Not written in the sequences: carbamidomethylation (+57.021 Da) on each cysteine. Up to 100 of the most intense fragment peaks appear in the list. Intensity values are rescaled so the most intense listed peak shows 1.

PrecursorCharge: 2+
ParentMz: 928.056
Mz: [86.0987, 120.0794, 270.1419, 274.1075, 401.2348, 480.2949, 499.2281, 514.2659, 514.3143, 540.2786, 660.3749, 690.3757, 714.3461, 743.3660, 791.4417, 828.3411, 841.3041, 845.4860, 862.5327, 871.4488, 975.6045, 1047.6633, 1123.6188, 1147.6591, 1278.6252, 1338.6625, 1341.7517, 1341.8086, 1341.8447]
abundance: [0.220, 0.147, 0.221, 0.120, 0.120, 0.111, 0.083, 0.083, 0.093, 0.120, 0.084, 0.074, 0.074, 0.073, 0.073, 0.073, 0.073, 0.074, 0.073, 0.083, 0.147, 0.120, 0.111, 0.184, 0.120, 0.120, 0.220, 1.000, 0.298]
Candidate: MRLLLLREIVINESR, 60%
Measured neutral mass: 1854.097 Da
Peaks accounted for:
y11 1341.8086
b2-H2O 270.1419
imm(L/I) 86.0987
b3 401.2348
b4 514.3143
y14++ 862.5327

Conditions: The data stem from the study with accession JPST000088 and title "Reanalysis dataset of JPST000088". Source species: Homo sapiens. Protease used: trypsin. Instrument for these spectra: TripleTOF 5600.